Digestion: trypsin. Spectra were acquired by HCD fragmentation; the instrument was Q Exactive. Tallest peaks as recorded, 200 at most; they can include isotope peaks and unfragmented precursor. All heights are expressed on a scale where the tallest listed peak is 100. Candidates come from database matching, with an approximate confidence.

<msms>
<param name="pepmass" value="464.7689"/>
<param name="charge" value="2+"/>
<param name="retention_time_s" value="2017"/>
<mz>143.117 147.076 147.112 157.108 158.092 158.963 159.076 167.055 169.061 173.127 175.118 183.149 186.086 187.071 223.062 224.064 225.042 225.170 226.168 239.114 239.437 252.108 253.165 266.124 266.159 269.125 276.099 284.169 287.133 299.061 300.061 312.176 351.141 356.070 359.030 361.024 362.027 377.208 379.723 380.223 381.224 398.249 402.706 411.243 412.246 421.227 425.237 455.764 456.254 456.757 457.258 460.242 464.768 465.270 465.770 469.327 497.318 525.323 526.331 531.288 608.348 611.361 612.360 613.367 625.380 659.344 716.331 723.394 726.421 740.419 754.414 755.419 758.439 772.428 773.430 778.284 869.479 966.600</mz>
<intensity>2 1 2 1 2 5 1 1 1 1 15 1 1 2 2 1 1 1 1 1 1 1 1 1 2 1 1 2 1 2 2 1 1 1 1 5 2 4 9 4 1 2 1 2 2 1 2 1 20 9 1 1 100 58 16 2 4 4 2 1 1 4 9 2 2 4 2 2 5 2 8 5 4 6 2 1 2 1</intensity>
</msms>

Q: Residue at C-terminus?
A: Arginine, symbol R.

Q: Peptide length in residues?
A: Residues: 7.

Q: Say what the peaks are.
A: y1-H2O (157.108); y1-NH3 (158.092); y1 (175.118); b2-NH3 (253.165); y2-NH3 (287.133); b3 (398.249); parent-H2O²⁺ (455.764); parent-NH3²⁺ (456.254); parent-NH3²⁺ M+1 (456.757); parent-NH3²⁺ M+2 (457.258); parent²⁺ (464.768); parent²⁺ M+1 (465.270); parent²⁺ M+2 (465.770); b4 (497.318); y4 (531.288); b5-NH3 (608.348); b5 (625.380); y5 (659.344); a6 (726.421); b6 (754.414); b6 M+1 (755.419); y6 (772.428); y6 M+1 (773.430)

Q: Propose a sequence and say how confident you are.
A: RLQVQER
Certainty: 99%
Also possible: none found

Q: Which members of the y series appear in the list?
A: y1, y4, y5 and y6.

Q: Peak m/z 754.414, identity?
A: The peak at m/z 754.414 is the ion b6, which here means the first 6 residues (RLQVQE), charge 1+.